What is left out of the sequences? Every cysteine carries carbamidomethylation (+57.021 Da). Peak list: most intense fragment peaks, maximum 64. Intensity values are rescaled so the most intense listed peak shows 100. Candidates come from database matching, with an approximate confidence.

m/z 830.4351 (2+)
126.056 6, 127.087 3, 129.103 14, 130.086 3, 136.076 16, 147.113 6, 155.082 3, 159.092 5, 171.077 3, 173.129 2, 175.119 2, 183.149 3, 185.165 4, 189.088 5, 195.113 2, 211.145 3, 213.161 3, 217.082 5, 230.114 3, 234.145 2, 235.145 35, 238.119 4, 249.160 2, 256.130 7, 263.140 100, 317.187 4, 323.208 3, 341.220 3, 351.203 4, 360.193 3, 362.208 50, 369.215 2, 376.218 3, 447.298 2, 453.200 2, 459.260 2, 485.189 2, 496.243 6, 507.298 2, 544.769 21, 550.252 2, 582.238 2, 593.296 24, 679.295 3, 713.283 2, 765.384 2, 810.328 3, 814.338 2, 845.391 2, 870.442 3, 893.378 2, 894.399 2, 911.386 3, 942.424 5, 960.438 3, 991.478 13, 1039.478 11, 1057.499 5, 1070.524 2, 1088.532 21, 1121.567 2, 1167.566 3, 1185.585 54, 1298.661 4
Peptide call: VYVLPPPEEEMTKK
Conf.: near certain, 99%
Next best: none in contention
Mods: none
Formula: C76H122N16O23S
Theoretical neutral mass: 1658.8589 Da
Precursor error: -2.0 ppm
Matched intensity: 77%
Bond coverage: 8 of 13
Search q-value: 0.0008
Neutral mass: 1658.856 Da
Termini: one end was not made by the enzyme
Order taken from the database: V1-Y2, P7-E8, M11-K13
Annotated peaks:
129.103	y1-H2O
130.086	y1-NH3
136.076	imm(Y)
147.113	y1
183.149	LP-CO internal
185.165	VL-CO internal
195.113	PP internal
211.145	LP internal
213.161	VL internal
235.145	a2
263.140	b2
362.208	b3
453.200	PPEE internal
485.189	PEEE internal
496.243	y8++
507.298	y4
544.769	y9++
550.252	PPPEE internal
582.238	PPEEE internal
593.296	y10++
679.295	PPPEEE internal
713.283	PPEEEM internal
765.384	y6
991.478	y8
1070.524	y9-H2O
1088.532	y9
1167.566	y10-H2O
1185.585	y10
1298.661	y11

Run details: Proteolytic enzyme: trypsin. Recorded with HCD fragmentation (instrument: Q Exactive HF).